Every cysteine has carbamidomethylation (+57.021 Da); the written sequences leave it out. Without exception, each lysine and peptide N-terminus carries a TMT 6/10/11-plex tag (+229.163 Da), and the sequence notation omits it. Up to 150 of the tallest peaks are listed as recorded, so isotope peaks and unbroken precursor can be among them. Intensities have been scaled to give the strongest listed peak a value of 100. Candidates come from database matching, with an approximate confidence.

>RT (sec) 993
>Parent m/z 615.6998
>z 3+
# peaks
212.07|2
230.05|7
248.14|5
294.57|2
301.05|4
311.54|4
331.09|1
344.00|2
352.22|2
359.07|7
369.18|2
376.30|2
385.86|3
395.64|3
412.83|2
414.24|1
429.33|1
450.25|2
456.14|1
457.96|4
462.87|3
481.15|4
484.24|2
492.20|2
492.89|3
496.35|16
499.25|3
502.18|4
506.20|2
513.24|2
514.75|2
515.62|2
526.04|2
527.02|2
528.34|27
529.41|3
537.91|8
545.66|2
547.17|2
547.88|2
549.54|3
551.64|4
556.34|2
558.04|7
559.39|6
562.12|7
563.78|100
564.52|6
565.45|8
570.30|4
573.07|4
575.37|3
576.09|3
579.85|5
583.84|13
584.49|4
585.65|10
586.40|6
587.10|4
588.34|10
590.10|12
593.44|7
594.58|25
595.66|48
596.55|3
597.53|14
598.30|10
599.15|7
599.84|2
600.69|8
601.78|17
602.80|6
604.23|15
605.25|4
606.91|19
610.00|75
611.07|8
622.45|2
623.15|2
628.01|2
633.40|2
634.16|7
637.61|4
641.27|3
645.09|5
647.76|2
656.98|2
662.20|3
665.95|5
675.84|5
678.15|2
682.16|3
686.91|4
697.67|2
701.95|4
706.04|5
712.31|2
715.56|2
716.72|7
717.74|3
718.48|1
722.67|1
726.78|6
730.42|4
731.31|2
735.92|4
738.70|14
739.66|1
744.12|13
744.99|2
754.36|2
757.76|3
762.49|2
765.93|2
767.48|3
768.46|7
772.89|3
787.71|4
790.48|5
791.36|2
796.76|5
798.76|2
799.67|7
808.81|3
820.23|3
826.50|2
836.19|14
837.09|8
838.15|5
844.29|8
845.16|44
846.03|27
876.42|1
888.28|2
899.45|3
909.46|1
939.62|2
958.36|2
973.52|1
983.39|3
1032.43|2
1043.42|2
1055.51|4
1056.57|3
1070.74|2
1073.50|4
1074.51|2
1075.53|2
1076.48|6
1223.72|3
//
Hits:
  EKPNQPAPRPPR, 95%
Mods: only the fixed ones | Chemical formula: C76[13C]8H139N23[15N]2O21 | Error: -0.6 ppm | Matched intensity: 19% | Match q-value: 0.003 | Species: Homo sapiens | Measured neutral mass: 1844.078 Da | Order not shown by the fragments: K2-Q5, P6-A7, P8-R9
Peak assignments: y11+++ 496.35, b5++ 528.34, y5-H2O+ or b7-NH3++ 604.23, precursor-H2O+++ 610.00, y5+ 622.45, b9++ 738.70, y11++ 744.12, y7+ 790.48, y7+ isotope 791.36, b11++ 836.19, b7+ 1223.72

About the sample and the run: Organism: Homo sapiens. enzyme=trypsin. Fragmentation was carried out by CID, with Orbitrap Fusion as the instrument. Fragments were measured at unit resolution, so match them within 0.5 m/z.